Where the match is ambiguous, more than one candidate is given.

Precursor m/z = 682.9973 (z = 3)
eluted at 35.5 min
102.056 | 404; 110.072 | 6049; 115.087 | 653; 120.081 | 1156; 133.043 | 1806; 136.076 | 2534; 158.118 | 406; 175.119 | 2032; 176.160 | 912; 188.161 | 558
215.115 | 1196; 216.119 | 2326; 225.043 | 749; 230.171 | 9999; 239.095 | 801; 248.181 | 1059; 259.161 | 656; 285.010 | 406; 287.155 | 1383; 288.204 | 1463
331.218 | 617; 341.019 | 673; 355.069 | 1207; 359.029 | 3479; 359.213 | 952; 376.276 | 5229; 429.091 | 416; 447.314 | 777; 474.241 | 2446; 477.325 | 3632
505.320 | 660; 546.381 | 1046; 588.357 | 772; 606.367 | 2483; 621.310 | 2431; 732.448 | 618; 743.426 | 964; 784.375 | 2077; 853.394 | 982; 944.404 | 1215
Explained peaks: 102.056 immonium E, 110.072 immonium H, 120.081 immonium F, 133.043 immonium C(cam), 136.076 immonium Y, 230.171 whole tag, 331.218 a1, 359.213 b1, 376.276 y1, 474.241 b2, 477.325 y2, 588.357 y3-H2O, 606.367 y3, 621.310 b3, 743.426 y4, 784.375 b4, 944.404 b5
Putative peptide: (tmt)-EDFYC(cam)VTC(cam)HETK(tmt) 99%
PTMs: a TMT 6/10/11-plex tag on the N-terminus, carbamidomethylation on C5, carbamidomethylation on C8 and a TMT 6/10/11-plex tag on K12; Formula: C83[13C]8H137N19[15N]2O28S2; Mass error: +5.3 ppm; Share of listed intensity explained: 65%; Organism: Mus musculus; Order not shown by the fragments: V6-C8

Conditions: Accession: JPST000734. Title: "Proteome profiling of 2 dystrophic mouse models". The specimen is from Mus musculus. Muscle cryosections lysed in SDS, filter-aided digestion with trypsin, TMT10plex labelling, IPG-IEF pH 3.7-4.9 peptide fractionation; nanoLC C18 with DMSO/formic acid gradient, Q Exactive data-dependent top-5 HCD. Experimental condition: strain: C57BL/6 background; material: tibialis anterior muscle; health: mixed: healthy and Duchenne muscular dystrophy models; time: 16 weeks of age; multiplexed genotypes: wild type, mdx, mdx52 (3 mice each); fraction: IEF fraction 55. Digestion of the proteins employed trypsin. Tandem mass spectra were obtained on Q Exactive by means of HCD fragmentation.